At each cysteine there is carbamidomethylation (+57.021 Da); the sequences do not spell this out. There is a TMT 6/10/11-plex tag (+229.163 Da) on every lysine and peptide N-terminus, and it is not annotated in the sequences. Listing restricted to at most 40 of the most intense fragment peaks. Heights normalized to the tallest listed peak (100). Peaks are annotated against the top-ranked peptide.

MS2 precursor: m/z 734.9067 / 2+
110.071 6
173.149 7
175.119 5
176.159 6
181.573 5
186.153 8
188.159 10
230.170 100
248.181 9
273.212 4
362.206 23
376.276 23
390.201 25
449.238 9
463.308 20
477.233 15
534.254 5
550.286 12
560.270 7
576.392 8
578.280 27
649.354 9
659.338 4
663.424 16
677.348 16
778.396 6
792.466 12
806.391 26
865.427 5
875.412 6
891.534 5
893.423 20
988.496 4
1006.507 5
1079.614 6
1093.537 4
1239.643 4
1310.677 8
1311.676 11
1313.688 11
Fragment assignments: whole tag = 230.170, b3 = 578.280, b5 = 806.391, b1 = 390.201, a1 = 362.206, y1 = 376.276, y2 = 463.308, b6 = 893.423, y4 = 663.424, b4 = 677.348, b2 = 477.233, y5 = 792.466, a3 = 550.286, a2 = 449.238, a4 = 649.354, y3 = 576.392, b3-H2O = 560.270, b6-H2O = 875.412, a5 = 778.396, y8 = 1079.614, y6 = 891.534, b7 = 1006.507, a6 = 865.427, b8 = 1093.537, b4-H2O = 659.338, b7-H2O = 988.496
Ranking:
1) CSTVESLSK, 99%
Chemical formula: C56[13C]8H111N13[15N]2O21S
Calculated mass: 1467.8009 Da
Precursor mass error: -1.4 ppm
Bonds covered: 8 of 8
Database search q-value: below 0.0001
Protein match: S phase cyclin A-associated protein in the ER (Scaper, F8VQ70)
Protein positions: 318-326
Species: Mus musculus
Precursor neutral mass: 1467.799 Da
Order not shown by the fragments: none

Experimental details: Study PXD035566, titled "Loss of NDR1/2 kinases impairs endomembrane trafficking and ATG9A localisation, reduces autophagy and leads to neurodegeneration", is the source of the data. This one is from Mus musculus. The sample: strain: C57BL/6J background; material: hippocampus; time: postnatal day 20; extract: total proteome (phospho-enrichment flow-through), high-pH reversed-phase fraction; tmt mix: 5 control and 5 Ndr1/2 double knockout hippocampi; fraction: high-pH fraction 4. Proteins were subjected to digestion with trypsin. Fragmentation was carried out by HCD, with Orbitrap Eclipse as the instrument.